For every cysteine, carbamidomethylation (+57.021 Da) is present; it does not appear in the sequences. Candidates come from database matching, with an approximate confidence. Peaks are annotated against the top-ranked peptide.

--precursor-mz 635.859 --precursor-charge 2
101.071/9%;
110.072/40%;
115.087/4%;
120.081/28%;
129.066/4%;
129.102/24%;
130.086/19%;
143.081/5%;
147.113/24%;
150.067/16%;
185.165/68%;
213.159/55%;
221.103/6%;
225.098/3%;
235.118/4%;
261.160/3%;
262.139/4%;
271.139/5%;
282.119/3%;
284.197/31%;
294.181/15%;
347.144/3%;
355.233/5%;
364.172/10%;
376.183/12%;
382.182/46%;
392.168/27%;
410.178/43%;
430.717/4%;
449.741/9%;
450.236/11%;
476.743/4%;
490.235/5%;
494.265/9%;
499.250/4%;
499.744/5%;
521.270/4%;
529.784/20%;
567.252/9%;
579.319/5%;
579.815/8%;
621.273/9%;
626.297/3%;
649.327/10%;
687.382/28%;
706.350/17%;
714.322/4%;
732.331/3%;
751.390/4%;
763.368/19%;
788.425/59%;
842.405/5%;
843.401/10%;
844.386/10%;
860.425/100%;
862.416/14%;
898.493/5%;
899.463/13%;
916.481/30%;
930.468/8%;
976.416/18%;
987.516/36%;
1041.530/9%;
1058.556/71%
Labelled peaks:
* 147.113 = y1
* 687.382 = y6
* 788.425 = y7
* 916.481 = y8
* 987.516 = y9
* 494.265 = y9(2+)
* 1058.556 = y10
* 529.784 = y10(2+)
* 579.319 = y11(2+)
* 213.159 = b2
* 284.197 = b3
* 355.233 = b4
* 129.102 = y1-H2O
* 130.086 = y1-NH3
* 899.463 = y8-NH3
* 449.741 = y8-H2O(2+)
* 450.236 = y8-NH3(2+)
* 1041.530 = y10-NH3
* 521.270 = y10-NH3(2+)
* 185.165 = a2
* 115.087 = int AA-CO
* 143.081 = int AA
* 271.139 = int AAQ
* 101.071 = imm(Q)
Call: LVAAQTGTRPEK
Reliability: 99%
Molecular formula: C54H95N17O18; Calculated monoisotopic mass: 1269.7041 Da; Matched intensity: 50%; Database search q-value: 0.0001; Neutral mass: 1269.703 Da

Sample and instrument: Enzymatic digestion was performed using trypsin. MS used: Q Exactive.